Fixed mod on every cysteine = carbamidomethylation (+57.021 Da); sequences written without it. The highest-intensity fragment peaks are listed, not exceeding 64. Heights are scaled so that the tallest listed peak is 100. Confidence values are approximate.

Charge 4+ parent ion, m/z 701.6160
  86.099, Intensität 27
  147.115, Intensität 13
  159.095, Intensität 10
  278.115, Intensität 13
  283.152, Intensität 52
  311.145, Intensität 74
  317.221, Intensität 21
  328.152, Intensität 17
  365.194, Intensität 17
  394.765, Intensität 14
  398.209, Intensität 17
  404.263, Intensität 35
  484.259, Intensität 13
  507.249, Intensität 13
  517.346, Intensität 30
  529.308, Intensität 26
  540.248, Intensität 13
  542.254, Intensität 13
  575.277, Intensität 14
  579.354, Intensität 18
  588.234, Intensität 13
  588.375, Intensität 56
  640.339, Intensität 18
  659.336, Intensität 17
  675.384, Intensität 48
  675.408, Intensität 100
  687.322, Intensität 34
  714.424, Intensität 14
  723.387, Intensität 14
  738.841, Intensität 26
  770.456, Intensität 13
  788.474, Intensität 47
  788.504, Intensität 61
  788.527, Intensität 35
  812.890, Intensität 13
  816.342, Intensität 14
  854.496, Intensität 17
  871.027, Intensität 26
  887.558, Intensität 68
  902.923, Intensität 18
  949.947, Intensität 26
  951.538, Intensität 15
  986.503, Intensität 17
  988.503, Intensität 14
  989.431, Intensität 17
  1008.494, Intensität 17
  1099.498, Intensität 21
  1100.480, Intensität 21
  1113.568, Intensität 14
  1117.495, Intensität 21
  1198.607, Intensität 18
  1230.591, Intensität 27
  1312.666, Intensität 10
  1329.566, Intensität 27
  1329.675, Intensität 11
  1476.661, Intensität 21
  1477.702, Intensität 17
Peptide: FYYNVESCGSLRPETIVLSALSGLK
How sure: 0.99
Mods: only the fixed ones
Molecular formula: C126H199N31O39S
Precursor mass error: +3.1 ppm
Matched intensity: 47%
Bond coverage: 13 of 24
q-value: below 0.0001
Protein match: DNA-directed RNA polymerase II subunit RPB3 (POLR2C, P19387)
Protein positions: 229-253
Organism: Homo sapiens
Order not shown by the fragments: F1-Y2, Y3-N4, S7-C8, G9-R12, P13-I16, L21-S22, G23-L24
Identified fragments: 147.115 [y(1) +K]; 317.221 [y(3) +GL]; 517.346 [y(5) +LS]; 588.375 [y(6) +A]; 675.408 [y(7) +S]; 788.474 [y(8) +L]; 887.558 [y(9) +V]; 871.027 [y(17)++]; 311.145 [b(2) +FY]; 588.234 [b(4) +YN]; 687.322 [b(5) +V]; 816.342 [b(6) +E]; 1476.661 [b(12)]; 738.841 [b(12)++]; 1008.494 [b(17)++]; 949.947 [b(16)-H2O++]; 278.115 [internal YN]; 328.152 [internal PET]; 484.259 [internal RPET]; 540.248 [internal YYNV]; 86.099 [Imm-L/I]

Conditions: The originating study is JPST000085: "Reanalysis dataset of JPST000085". This one is from Homo sapiens. Deep single-shot proteome profiling of a human induced pluripotent stem cell line using a two-meter monolithic silica C18 capillary column without prefractionation. There are no experimental groups; runs appear to be repeated analyses of three samples. Conditions of this sample: strain: 585A1 induced pluripotent stem cell line; material: cells. The proteins were cleaved with trypsin. What were the spectra measured on? TripleTOF 5600.